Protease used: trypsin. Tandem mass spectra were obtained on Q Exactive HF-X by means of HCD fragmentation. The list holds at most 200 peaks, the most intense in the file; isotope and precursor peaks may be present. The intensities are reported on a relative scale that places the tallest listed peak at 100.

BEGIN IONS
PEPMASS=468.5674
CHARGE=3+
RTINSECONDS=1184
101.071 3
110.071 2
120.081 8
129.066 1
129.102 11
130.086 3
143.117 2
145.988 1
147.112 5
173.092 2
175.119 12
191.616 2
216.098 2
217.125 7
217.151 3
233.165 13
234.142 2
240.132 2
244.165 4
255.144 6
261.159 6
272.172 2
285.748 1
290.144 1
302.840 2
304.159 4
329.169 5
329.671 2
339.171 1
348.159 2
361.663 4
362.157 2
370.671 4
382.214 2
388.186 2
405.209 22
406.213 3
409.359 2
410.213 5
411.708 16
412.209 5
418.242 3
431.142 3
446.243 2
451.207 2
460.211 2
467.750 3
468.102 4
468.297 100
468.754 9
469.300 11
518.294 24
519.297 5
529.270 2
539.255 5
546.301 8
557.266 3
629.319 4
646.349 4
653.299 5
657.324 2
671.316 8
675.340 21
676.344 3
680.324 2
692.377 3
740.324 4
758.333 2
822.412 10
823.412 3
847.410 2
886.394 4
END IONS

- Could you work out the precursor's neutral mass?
  1402.680 Da. Working: subtract the proton mass 1.00728 from the m/z, then multiply by 3.

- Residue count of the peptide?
  Its length is 12 residues.

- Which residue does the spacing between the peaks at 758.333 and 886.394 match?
  A difference of 128.061 is observed; it matches glutamine (Q), residue mass 128.059.

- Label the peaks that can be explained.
  175.119 → y_1
304.159 → y_2
405.209 → y_3
518.294 → y_4
646.349 → y_5
847.410 → y_7
557.266 → b_5
671.316 → b_6
758.333 → b_7
886.394 → b_8
388.186 → y_3-NH3
629.319 → y_5-NH3
339.171 → b_3-H2O
410.213 → b_4-H2O
539.255 → b_5-H2O
653.299 → b_6-H2O
740.324 → b_7-H2O
370.671 → b_7-H2O++
173.092 → a_2
529.270 → a_5
101.071 → imm Q
406.213 → y_3 isotope
519.297 → y_4 isotope

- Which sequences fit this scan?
  EARAENSQLTER
Est. probability: 99%

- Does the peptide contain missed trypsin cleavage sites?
  Cleavage did not occur after R3; the total is 1.